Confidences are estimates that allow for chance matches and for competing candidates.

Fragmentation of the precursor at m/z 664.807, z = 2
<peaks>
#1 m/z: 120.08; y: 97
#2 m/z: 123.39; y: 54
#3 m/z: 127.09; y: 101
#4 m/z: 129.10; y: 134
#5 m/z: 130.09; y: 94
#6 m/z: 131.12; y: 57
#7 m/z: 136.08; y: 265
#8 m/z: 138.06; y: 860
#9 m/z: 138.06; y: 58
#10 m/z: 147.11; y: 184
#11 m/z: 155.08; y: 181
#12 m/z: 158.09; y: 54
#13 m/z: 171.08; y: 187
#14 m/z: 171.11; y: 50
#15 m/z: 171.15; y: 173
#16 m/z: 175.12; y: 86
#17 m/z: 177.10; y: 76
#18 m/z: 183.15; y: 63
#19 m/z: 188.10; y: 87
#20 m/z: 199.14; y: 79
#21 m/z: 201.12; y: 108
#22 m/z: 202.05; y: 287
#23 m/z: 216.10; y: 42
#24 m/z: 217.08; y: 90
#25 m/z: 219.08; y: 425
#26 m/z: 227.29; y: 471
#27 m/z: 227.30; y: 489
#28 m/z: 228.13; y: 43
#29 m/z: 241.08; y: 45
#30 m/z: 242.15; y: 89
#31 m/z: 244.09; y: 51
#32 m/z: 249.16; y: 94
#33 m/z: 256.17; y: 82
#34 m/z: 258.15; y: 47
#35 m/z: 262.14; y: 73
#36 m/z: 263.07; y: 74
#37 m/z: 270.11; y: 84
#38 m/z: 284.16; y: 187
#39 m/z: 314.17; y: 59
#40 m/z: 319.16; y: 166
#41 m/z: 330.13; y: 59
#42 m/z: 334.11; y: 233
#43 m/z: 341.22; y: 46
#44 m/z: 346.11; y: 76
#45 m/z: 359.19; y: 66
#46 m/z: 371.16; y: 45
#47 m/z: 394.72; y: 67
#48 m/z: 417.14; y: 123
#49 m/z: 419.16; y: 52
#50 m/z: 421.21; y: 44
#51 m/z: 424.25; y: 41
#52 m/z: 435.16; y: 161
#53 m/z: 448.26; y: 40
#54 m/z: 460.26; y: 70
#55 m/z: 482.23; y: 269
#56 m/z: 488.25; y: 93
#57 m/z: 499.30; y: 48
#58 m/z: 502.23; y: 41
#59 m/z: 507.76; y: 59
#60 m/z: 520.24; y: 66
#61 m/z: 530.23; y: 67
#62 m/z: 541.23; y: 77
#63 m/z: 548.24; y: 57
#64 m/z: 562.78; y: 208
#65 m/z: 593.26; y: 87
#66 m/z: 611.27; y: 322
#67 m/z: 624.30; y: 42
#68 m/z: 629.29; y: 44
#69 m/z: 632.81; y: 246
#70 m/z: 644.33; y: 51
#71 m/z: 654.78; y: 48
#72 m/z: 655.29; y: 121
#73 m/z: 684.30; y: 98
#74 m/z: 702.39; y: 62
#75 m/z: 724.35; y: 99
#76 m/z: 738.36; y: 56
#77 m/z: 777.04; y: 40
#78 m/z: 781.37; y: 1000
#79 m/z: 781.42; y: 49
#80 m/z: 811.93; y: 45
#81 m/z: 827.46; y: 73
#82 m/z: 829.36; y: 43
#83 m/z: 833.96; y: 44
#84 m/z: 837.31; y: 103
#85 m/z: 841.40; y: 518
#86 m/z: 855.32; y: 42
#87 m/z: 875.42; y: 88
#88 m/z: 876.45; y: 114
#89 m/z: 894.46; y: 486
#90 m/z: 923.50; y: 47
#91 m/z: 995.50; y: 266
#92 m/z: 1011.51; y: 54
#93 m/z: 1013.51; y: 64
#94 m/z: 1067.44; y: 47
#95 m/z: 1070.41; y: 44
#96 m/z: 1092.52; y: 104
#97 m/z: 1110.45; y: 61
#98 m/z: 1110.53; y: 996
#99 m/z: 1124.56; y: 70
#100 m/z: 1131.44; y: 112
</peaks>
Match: AM(ox)DTLGIEYGDK
Est. probability: 0.99
Monoisotopic mass: 1327.5966 Da
Bond coverage: 11 of 11
Protein match: Guanine nucleotide-binding protein G(o) subunit alpha (GNAO1, P09471)
Taxon: Homo sapiens
Precursor neutral mass: 1327.599 Da
Residues whose order the peaks leave open: none
Peak labels: {"781.37": "y7", "1110.53": "y10", "894.46": "y8", "219.08": "b2", "611.27": "y5", "482.23": "y4", "995.50": "y9", "136.08": "Y immonium", "632.81": "p-CH4SO++", "334.11": "b3", "147.11": "y1", "155.08": "b2-CH4SO", "319.16": "y3", "435.16": "b4", "129.10": "y1-H2O", "417.14": "b4-H2O", "876.45": "y8-H2O", "1092.52": "y10-H2O", "724.35": "y6", "130.09": "y1-NH3", "217.08": "int(DT)", "593.26": "y5-H2O", "270.11": "b3-CH4SO", "263.07": "int(M(ox)D)", "262.14": "y2", "530.23": "b5-H2O", "520.24": "a5", "548.24": "b5", "171.11": "int(LG)", "371.16": "b4-CH4SO", "629.29": "y11++"}

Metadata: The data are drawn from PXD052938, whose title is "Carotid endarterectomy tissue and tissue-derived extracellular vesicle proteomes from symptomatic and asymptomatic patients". Source organism: Homo sapiens. Protease: trypsin. The spectra come from Orbitrap Exploris 480, and fragmentation was by HCD.